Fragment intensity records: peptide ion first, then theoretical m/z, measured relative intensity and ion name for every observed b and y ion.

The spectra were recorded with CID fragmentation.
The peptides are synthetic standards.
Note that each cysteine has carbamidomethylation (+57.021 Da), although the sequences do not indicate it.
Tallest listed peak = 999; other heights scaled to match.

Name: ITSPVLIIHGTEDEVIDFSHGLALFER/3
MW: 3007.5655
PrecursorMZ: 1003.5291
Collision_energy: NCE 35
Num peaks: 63
399.2238 20 b4
451.2299 60 y3
471.7614 50 y8^2
487.8053 20 b9^2
498.2922 70 b5
515.2775 50 y9^2
516.3160 20 b10^2
564.3140 80 y4
566.8398 30 b11^2
588.8116 40 y10^2
611.3763 90 b6
631.3611 40 b12^2
635.3511 150 y5
646.3251 100 y11^2
688.8746 80 b13^2
702.8671 50 y12^2
724.4603 120 b7
748.4352 110 y6
752.4014 80 y13^2
753.3959 20 b14^2
802.9302 30 b15^2
805.4567 470 y7
816.9227 70 y14^2
837.5444 220 b8
859.4722 40 b16^2
874.4361 110 y15^2
916.9857 120 b17^2
938.9574 70 y16^2
942.5156 300 y8
974.6033 260 b9
989.4813 270 y17^2
990.5198 80 b18^2
1017.9920 180 y18^2
1029.5476 250 y9
1031.6248 100 b10
1034.0359 40 b19^2
1086.5215 999 y19^2
1102.5653 130 b20^2
1131.0760 130 b21^2
1132.6725 90 b11
1143.0635 999 y20^2
1176.6160 230 y10
1187.6180 220 b22^2
1199.6055 659 y21^2
1223.1366 90 b23^2
1256.1476 300 y22^2
1261.7151 150 b12
1279.6787 110 b24^2
1291.6429 230 y11
1305.6818 90 y23^2
1353.2129 50 b25^2
1354.2081 90 y24^2
1376.7421 100 b13
1397.7241 200 y25^2
1404.7271 120 y12
1417.7341 90 b26^2
1448.2480 20 y26^2
1503.7954 30 y13
1505.7845 50 b14
1604.8530 30 b15
1632.8380 30 y14
1717.9371 20 b16
1832.9640 40 b17

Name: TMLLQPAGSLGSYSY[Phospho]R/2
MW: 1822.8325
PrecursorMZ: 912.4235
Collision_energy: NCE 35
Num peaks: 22
346.1795 80 b3
459.2636 60 b4
505.1806 30 y3
570.7397 20 y10^2
587.3221 100 b5
619.2661 40 y11^2
668.2440 50 y4
683.2953 40 y12^2
739.8374 40 y13^2
755.2760 60 y5
796.3795 80 y14^2
812.2975 130 y6
899.4655 20 b9
925.3815 40 y7
1012.4136 80 y8
1069.4351 80 y9
1140.4722 30 y10
1156.6030 10 b12
1237.5249 999 y11
1319.6664 20 b13
1365.5835 20 y12
1478.6675 10 y13

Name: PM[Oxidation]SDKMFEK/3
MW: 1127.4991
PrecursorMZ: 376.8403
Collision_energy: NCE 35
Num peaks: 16
147.1128 304 y1
245.0954 261 b2
276.1554 87 y2
277.6358 434 y4^2
288.1283 130 b5^2
332.1275 87 b3
341.6833 521 y5^2
353.6486 217 b6^2
423.2238 999 y3
427.1828 130 b7^2
442.7128 391 y7^2
447.1544 478 b4
491.7041 565 b8^2
516.2305 695 y8^2
554.2643 565 y4
575.2494 391 b5

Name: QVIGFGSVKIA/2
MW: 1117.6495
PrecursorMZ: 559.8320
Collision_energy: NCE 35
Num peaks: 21
203.1390 180 y2
228.1343 80 b2
331.2340 200 y3
341.2183 60 b3
389.7265 20 y8^2
398.2398 20 b4
430.3024 50 y4
446.2686 110 y9^2
458.7662 190 b9^2
495.8028 10 y10^2
515.3082 999 b10^2
517.3344 90 y5
545.3082 110 b5
574.3559 280 y6
602.3297 20 b6
689.3617 50 b7
721.4243 70 y7
778.4457 290 y8
788.4301 90 b8
891.5298 519 y9
916.5251 270 b9

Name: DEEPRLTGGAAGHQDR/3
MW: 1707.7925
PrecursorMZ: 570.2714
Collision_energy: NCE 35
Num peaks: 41
175.1190 140 y1
245.0768 240 b2
278.1353 340 y4^2
290.1459 60 y2
306.6461 320 y5^2
342.1646 380 y6^2
374.1194 100 b3
377.6832 100 y7^2
406.1939 120 y8^2
418.2045 440 y3
421.2061 40 b7^2
434.7047 100 y9^2
449.7169 40 b8^2
471.1722 80 b4
478.2276 140 b9^2
485.2285 220 y10^2
513.7462 460 b10^2
541.7705 260 y11^2
549.2647 320 b11^2
555.2634 599 y4
612.2849 879 y5
619.8210 60 y12^2
627.2733 40 b5
646.3049 220 b13^2
668.3475 999 y13^2
683.3220 420 y6
710.3342 220 b14^2
732.8688 759 y14^2
740.3574 80 b6
754.3591 999 y7
767.8477 699 b15^2
797.3900 20 y15^2
811.3806 60 y8
841.4050 60 b7
868.4020 60 y9
898.4265 60 b8
955.4479 120 b9
969.4497 20 y10
1026.4851 260 b10
1097.5222 120 b11
1154.5437 140 b12